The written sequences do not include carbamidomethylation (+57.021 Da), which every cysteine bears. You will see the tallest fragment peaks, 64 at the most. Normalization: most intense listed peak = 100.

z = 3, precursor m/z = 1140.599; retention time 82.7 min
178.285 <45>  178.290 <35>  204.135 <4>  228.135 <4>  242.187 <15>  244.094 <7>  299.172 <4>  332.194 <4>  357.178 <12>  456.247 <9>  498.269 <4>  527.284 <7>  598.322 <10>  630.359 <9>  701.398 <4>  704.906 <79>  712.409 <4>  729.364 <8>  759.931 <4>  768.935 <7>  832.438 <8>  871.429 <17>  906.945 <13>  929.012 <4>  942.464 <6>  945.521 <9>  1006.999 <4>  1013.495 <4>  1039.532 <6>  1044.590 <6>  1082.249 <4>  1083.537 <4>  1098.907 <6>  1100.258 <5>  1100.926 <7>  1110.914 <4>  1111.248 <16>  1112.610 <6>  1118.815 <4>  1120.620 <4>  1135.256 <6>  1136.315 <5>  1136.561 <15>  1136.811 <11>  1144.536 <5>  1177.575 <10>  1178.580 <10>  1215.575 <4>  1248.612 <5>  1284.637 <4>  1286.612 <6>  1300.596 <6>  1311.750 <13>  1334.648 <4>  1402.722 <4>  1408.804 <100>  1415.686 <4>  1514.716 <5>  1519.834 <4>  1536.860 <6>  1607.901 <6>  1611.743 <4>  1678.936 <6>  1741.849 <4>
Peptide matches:
1. NELVAAMGE(me)ENQTLNLAAQPPAVVLMAGLQGAGK	possible
2. NELVAAMGEE(me)NQTLNLAAQPPAVVLMAGLQGAGK	possible
Too few site-determining ions to place the modification firmly.
Protein: Signal recognition particle protein (ffh, P0AGD9)
Residues: 80-113
Measured neutral mass: 3418.775 Da
Assigned peaks under the best match: 204.135 y2, 228.135 LN internal, 244.094 b2, 299.172 NLA internal, 332.194 y4, 357.178 b3, 456.247 b4, 527.284 b5, 598.322 b6, 630.359 y7, 701.398 y8, 704.906 y15++, 729.364 b7, 768.935 y16++, 832.438 y9, 945.521 y10, 1044.590 y11, 1300.596 b12, 1311.750 y14, 1402.722 y28-H2O++, 1408.804 y15, 1514.716 b14, 1519.834 y16-NH3, 1536.860 y16, 1607.901 y17, 1611.743 b15-NH3, 1678.936 y18, 1741.849 b16

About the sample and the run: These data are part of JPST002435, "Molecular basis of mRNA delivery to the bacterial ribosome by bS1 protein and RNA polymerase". organism=Escherichia coli. Conditions of this sample: fraction: peptide SEC fraction 5. The sample was digested using trypsin. The instrument in this experiment was Orbitrap Fusion Lumos; ions were fragmented by HCD.